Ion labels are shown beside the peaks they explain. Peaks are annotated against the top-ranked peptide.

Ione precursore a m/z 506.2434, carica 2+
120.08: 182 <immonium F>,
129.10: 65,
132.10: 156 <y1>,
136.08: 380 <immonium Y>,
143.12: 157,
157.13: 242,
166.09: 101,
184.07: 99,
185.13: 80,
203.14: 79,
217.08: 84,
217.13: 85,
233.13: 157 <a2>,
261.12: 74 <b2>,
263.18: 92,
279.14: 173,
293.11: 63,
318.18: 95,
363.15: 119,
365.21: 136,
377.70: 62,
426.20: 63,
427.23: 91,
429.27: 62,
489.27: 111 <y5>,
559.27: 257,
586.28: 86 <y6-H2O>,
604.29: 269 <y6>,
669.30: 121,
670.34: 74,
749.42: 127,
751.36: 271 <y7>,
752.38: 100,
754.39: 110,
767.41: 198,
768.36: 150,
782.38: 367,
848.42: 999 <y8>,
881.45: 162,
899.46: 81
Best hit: YPFDGKDGL (99%)
Monoisotopic mass: 1010.4709 Da; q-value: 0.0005; Stretches of unproven order: G5-G8

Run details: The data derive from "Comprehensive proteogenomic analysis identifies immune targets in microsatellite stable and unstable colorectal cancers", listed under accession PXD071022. Sample: Homo sapiens. Conditions of this sample: material: primary tumor tissue (rectum); clinical group: rectum adenocarcinoma; extract: HLA class I peptides (W6/32 immunoprecipitation). No digest: the peptides were measured without adding a protease. Acquisition instrument: Orbitrap Ascend.